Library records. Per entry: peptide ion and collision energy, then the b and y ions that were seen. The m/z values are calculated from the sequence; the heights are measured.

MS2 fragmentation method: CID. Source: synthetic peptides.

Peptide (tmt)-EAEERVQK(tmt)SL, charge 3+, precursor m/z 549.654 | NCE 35
219.134[2] y2
288.700[1] y3++
352.729[2] y4++
359.213[16] b1
402.263[7] y5++
422.722[22] b5++
430.250[19] b2
472.256[10] b6++
480.314[69] y6++
536.285[51] b7++
544.835[85] y7++
559.292[100] b3
576.392[14] y3
609.356[2] y8++
644.875[28] y9++
688.335[28] b4
704.450[12] y4
714.914[2] b8++
803.519[16] y5
943.505[2] b6

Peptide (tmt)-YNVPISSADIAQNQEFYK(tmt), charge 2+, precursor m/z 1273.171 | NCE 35
376.276[15] y1
393.234[8] b1
507.276[61] b2
539.339[15] y2
606.345[79] b3
685.369[2] y9++
686.407[26] y3
703.398[10] b4
815.450[15] y4
816.482[31] b5
865.433[2] y13++
903.514[10] b6
921.975[4] y14++
943.509[9] y5
970.502[7] y15++
990.546[11] b7
1057.552[19] y6
1061.583[11] b8
1176.610[74] b9
1185.610[12] y7
1256.647[45] y8
1289.694[15] b10
1360.731[12] b11
1369.731[56] y9
1484.758[20] y10
1488.790[13] b12
1555.795[10] y11
1602.833[5] b13
1642.827[13] y12
1729.859[23] y13
1730.891[22] b14
1842.943[4] y14
1859.934[9] b15
1939.996[100] y15

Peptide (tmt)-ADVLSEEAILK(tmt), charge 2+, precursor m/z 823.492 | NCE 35
301.207[12] b1
376.276[67] y1
416.234[100] b2
489.360[60] y2
515.303[50] b3
602.444[30] y3
628.387[52] b4
673.481[49] y4
715.419[23] b5
802.524[39] y5
844.461[26] b6
931.566[19] y6
973.504[47] b7
1018.598[68] y7
1044.541[52] b8
1131.682[53] y8
1157.625[57] b9
1230.751[64] y9
1270.709[39] b10
1345.778[18] y10

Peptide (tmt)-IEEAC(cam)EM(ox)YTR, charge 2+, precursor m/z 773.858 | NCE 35
276.167[3] y2
343.254[45] b1
439.230[9] y3
472.297[61] b2
473.691[12] y7++
538.213[1] y8++
586.265[40] y4
601.339[84] b3
602.734[100] y9++
672.377[31] b4
832.407[21] b5
875.339[10] y6
946.376[44] y7
961.450[97] b6
1075.418[40] y8
1108.485[24] b7
1204.461[55] y9
1271.549[14] b8
1372.596[21] b9

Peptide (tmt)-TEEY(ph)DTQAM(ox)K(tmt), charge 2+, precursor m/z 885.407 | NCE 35
331.218[13] b1
376.276[34] y1
460.260[29] b2
523.311[14] y2
589.303[20] b3
591.259[2] y7++
594.348[19] y3
655.781[5] y8++
720.302[7] y9++
722.407[13] y4
823.455[100] y5
832.333[35] b4
938.481[8] y6
947.360[92] b5
1048.407[5] b6
1176.466[13] b7
1181.511[13] y7
1247.503[27] b8
1310.554[10] y8
1394.538[14] b9
1439.596[1] y9

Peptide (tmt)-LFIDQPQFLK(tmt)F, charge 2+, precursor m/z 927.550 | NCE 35
343.254[11] b1
490.323[18] b2
523.344[11] y2
603.407[12] b3
636.428[7] y3
718.434[100] b4
783.497[8] y4
845.011[57] b10++
846.492[37] b5
911.555[4] y5
943.545[1] b6
1008.608[50] y6
1071.604[5] b7
1136.667[46] y7
1218.672[6] b8
1251.693[19] y8
1331.756[7] b9
1364.778[9] y9
1511.846[13] y10

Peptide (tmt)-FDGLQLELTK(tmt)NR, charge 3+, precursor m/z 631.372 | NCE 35
289.162[2] y2
374.237[3] y4++
377.239[7] b1
430.779[36] y5++
492.266[46] b2
495.301[5] y6++
549.287[17] b3
551.843[7] y7++
646.420[5] y3
662.371[19] b4
672.414[3] y9++
700.925[100] y10++
747.467[12] y4
758.438[24] y11++
790.430[37] b5
802.477[7] b10++
859.498[56] b11++
860.552[37] y5
903.514[10] b6
989.594[7] y6
1032.556[22] b7
1102.678[5] y7
1145.640[2] b8
1230.737[2] y8
1246.688[3] b9